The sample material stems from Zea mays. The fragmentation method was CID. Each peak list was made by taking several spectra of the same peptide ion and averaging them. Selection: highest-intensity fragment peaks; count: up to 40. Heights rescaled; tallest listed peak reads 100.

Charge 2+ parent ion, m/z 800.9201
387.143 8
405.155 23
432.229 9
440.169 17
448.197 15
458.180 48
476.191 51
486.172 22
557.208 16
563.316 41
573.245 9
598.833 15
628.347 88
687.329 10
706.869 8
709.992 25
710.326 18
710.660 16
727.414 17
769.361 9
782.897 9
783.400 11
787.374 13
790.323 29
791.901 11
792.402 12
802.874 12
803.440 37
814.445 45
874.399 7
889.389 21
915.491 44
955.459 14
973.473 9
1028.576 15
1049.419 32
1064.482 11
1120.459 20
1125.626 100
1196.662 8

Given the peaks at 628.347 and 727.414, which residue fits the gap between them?
The match is valine (V): gap 99.067, residue mass 99.068.

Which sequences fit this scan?
TSTDAPLTSVPVWAR
Conf.: 0.99

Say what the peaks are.
b4-H2O at 387.14 | b4 at 405.16 | y3 at 432.23 | a5 at 448.20 | b5-H2O at 458.18 | b5 at 476.19 | y10(2+) at 563.32 | b6 at 573.25 | y11(2+) at 598.83 | y5 at 628.35 | y13(2+) at 706.87 | y6 at 727.41 | b8-H2O at 769.36 | b8 at 787.37 | precursor-H2O(2+) at 791.90 | precursor-NH3(2+) at 792.40 | y7 at 814.45 | b9 at 874.40 | y8 at 915.49 | b10-H2O at 955.46 | b10 at 973.47 | y9 at 1028.58 | y10 at 1125.63 | y11 at 1196.66

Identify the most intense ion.
The signal at m/z 1125.626 is annotated y10: the last 10 residues (PLTSVPVWAR), charge 1+.

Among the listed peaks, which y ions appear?
y3, y5, y6, y7, y8, y9, y10, y11 and y13.

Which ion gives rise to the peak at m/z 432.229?
Assignment for m/z 432.229: y3, i.e. the last 3 residues (WAR), charge 1+.

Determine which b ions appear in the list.
b4, b5, b6, b8, b9 and b10.